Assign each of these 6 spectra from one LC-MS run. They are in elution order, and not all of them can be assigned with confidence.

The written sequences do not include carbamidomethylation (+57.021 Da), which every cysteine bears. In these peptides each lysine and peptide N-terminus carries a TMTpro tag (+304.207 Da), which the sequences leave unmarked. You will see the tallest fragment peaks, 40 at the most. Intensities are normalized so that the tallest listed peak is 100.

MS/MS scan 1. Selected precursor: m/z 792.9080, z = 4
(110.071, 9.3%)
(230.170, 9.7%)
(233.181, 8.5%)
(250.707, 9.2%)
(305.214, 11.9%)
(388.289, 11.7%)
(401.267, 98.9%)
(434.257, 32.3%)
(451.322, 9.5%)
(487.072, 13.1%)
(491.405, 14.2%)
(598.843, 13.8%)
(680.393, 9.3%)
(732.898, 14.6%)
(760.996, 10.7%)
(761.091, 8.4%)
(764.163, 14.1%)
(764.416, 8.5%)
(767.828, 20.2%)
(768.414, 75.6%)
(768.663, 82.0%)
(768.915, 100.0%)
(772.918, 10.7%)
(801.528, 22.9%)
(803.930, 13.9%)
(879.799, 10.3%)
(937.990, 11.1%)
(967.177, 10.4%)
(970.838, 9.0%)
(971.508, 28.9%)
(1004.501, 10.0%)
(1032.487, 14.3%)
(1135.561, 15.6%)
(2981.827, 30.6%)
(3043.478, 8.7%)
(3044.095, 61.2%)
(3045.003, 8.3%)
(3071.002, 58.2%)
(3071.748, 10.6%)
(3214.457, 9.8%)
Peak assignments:
801.528 → y4
401.267 → y4^2+
434.257 → b1
1032.487 → b7
732.898 → b8^2+
937.990 → b12^2+
598.843 → y9-H3PO4^2+
803.930 → y13-H3PO4^2+
772.918 → b9-NH3^2+
1135.561 → b17-H3PO4^2+
768.414 → precursor-H3PO4^4+
305.214 → intact tag
768.663 → precursor-H3PO4^4+ isotope
768.915 → precursor-H3PO4^4+ 2nd isotope
Possible peptides: {"EPGEEADKPSPEPGS(ph)GDPKPR": 0.90}
Molecular formula: C115[13C]21H218N29[15N]6O48P
Precursor error: +2.2 ppm
From protein: Opioid growth factor receptor-like protein 1 (Ogfrl1, Q8VE52)
Protein's organism: Mus musculus
Neutral mass: 3167.603 Da

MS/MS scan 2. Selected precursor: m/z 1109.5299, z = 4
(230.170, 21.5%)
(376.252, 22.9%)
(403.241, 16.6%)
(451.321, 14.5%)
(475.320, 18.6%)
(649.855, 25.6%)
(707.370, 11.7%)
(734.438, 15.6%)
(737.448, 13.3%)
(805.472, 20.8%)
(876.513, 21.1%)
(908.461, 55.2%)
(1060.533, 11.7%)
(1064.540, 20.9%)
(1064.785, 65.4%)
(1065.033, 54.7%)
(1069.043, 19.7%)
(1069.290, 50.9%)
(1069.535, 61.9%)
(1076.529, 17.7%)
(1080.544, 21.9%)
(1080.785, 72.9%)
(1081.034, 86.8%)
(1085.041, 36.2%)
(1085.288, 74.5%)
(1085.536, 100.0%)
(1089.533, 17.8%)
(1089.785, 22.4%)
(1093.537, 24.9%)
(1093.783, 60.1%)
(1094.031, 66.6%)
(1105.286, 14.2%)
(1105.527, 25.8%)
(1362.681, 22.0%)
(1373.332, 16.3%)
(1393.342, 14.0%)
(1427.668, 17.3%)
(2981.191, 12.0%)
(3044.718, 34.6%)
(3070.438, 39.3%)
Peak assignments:
451.321 → y1
737.448 → y4
649.855 → y8^2+
707.370 → y9^2+
376.252 → b1
475.320 → b2
734.438 → b5
805.472 → b6
876.513 → b7
1085.041 → precursor-H3PO4^4+
1093.537 → precursor-CH4SO^4+
1085.288 → precursor-H3PO4^4+ isotope
1085.536 → precursor-H3PO4^4+ 2nd isotope
1093.783 → precursor-CH4SO^4+ isotope
1094.031 → precursor-CH4SO^4+ 2nd isotope
Possible peptides: {"AVSTAAAM(ox)SSSSSSSPKEETY(ph)EEDREFESQAK": 0.35, "AVSTAAAM(ox)SSSSSSS(ph)PKEETYEEDREFESQAK": 0.20, "AVSTAAAM(ox)S(ph)SSSSSSPKEETYEEDREFESQAK": 0.05, "AVSTAAAM(ox)SS(ph)SSSSSPKEETYEEDREFESQAK": 0.05}
Neutral mass: 4434.090 Da

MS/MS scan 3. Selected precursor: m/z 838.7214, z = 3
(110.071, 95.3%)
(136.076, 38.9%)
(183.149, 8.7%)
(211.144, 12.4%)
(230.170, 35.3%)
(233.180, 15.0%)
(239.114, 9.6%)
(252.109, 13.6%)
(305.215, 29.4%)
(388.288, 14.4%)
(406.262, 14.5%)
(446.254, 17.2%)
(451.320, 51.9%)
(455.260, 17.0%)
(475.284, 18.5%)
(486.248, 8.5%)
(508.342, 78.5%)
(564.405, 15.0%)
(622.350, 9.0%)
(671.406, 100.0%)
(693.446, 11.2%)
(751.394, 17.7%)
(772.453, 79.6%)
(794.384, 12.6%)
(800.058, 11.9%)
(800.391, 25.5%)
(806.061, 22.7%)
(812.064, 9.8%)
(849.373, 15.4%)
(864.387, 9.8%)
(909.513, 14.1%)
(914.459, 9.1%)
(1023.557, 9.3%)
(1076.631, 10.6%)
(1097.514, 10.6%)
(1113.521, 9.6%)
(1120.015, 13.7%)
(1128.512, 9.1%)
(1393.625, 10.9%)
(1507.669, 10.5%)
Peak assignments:
451.320 → y1
508.342 → y2
671.406 → y3
772.453 → y4
909.513 → y5
455.260 → y5^2+
1023.557 → y6
406.262 → b1
849.373 → b4
446.254 → y5-H2O^2+
475.284 → b2-H3PO4
622.350 → b3-H3PO4
751.394 → b4-H3PO4
914.459 → b5-H3PO4
1393.625 → b9-H3PO4
1507.669 → b10-H3PO4
806.061 → precursor-H3PO4^3+
239.114 → int(HT)
252.109 → int(NH)
110.071 → imm(H)
136.076 → imm(Y)
305.215 → intact tag
Possible peptides: {"TS(ph)FEYNSYDNHTYGK": 0.98}
Molecular formula: C97[13C]14H159N22[15N]4O38P
Precursor error: +1.0 ppm
From protein: Myelin transcription factor 1-like protein (Myt1l, P97500)
Protein's organism: Mus musculus
Neutral mass: 2513.142 Da

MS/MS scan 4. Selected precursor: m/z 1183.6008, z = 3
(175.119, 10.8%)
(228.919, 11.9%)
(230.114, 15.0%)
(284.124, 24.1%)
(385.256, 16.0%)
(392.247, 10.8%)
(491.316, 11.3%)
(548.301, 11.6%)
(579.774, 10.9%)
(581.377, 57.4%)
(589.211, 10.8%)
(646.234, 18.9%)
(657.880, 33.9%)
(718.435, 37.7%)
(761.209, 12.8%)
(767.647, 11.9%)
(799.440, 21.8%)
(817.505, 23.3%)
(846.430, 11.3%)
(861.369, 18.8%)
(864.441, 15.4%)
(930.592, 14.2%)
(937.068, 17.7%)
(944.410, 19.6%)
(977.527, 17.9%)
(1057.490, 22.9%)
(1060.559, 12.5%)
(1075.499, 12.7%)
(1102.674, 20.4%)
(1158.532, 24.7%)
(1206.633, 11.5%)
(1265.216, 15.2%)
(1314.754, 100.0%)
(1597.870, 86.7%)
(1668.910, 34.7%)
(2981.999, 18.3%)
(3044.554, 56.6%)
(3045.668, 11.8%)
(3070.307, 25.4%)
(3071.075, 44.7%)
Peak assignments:
175.119 → y1
385.256 → y3
581.377 → y5
718.435 → y6
817.505 → y7
930.592 → y8
1102.674 → y10
1314.754 → y12
657.880 → y12^2+
1597.870 → y15
799.440 → y15^2+
1668.910 → y16
392.247 → b1
861.369 → b5
1075.499 → b7
548.301 → b3-H3PO4
864.441 → b6-H3PO4
944.410 → b6-H2O
977.527 → b7-H3PO4
1057.490 → b7-H2O
1158.532 → b8-H2O
1206.633 → b9-H3PO4
230.114 → int(QT)
284.124 → int(PAD)
Possible peptides: {"SSS(ph)SQTLTQFDSNIAPADPDTAIVHPVPIR": 0.45, "SS(ph)SSQTLTQFDSNIAPADPDTAIVHPVPIR": 0.30, "SSSS(ph)QTLTQFDSNIAPADPDTAIVHPVPIR": 0.20}
From protein: RalBP1-associated Eps domain-containing protein 1 (Reps1, O54916)
Protein's organism: Mus musculus
Neutral mass: 3547.781 Da

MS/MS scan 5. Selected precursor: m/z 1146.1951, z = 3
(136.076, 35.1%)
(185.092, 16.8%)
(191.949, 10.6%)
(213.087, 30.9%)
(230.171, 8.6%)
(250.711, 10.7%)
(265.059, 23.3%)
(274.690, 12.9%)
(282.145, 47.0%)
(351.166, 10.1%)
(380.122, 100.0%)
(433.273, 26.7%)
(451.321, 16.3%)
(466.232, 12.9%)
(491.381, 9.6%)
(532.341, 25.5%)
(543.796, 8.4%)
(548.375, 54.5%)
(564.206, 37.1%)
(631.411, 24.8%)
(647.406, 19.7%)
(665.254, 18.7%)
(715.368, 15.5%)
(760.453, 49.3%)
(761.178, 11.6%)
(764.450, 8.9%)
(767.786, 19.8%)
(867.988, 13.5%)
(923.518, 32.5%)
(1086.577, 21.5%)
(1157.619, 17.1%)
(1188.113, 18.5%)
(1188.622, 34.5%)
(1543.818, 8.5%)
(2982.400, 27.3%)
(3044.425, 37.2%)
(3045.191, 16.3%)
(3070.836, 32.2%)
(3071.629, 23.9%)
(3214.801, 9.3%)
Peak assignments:
380.122 → y3
564.206 → y5
665.254 → y6
433.273 → b1
532.341 → b2
631.411 → b3
760.453 → b4
923.518 → b5
1086.577 → b6
1157.619 → b7
185.092 → y2-H3PO4
265.059 → y2-H2O
282.145 → y3-H3PO4
466.232 → y5-H3PO4
1188.113 → b20-H3PO4^2+
136.076 → imm(Y)
1188.622 → b20-H3PO4^2+ isotope
Possible peptides: {"QVVEYYASQGIS(ph)PGAPRPSTPAMTPSPS(ph)P": 0.55, "QVVEYYASQGISPGAPRPST(ph)PAMTPSPS(ph)P": 0.20, "QVVEYYASQGISPGAPRPS(ph)TPAMTPSPS(ph)P": 0.10}
From protein: Copine-6 (Cpne6, Q9Z140)
Protein's organism: Mus musculus
Neutral mass: 3435.563 Da

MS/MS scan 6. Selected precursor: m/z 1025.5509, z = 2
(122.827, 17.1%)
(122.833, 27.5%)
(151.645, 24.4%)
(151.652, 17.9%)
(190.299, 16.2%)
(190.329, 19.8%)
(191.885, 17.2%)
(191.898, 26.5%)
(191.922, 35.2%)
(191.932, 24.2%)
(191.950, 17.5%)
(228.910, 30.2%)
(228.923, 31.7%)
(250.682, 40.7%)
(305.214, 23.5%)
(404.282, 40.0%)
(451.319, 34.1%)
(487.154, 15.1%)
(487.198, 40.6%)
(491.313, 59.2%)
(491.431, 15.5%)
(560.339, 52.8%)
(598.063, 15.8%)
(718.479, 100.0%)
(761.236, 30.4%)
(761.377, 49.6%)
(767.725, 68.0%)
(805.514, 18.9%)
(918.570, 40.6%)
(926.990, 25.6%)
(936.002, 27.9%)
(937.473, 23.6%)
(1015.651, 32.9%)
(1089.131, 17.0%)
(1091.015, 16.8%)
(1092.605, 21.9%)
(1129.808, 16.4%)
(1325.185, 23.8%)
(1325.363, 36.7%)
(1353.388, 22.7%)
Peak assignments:
451.319 → y1
718.479 → y4
805.514 → y5
1015.651 → y7
404.282 → b1
491.313 → b2
560.339 → b3-H3PO4
937.473 → b6-H3PO4
305.214 → intact tag
Possible peptides: {"VSS(ph)PLS(ph)PLSPGIK": 0.99}
Molecular formula: C74[13C]14H152N16[15N]4O30P2
Precursor error: +3.1 ppm
From protein: CTTNBP2 N-terminal-like protein (Cttnbp2nl, Q99LJ0)
Protein's organism: Mus musculus
Neutral mass: 2049.087 Da

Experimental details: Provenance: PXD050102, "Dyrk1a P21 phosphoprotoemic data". This sample is of Mus musculus origin. The study characterises knock-in mice carrying a human autism-linked Dyrk1a frameshift mutation (I48K) and tests whether early chronic lithium treatment rescues their phenotypes. Whole-brain phospho-proteomes were compared between wild-type and mutant mice, vehicle- or lithium-treated, at postnatal day 21. Only two fraction runs are deposited, so each run likely holds several conditions. Recorded for this sample: material: whole brain; time: postnatal day 21; extract: phosphopeptide immunoaffinity enrichment. Peptides were generated by digestion with trypsin. Recorded with HCD fragmentation (instrument: Orbitrap Fusion).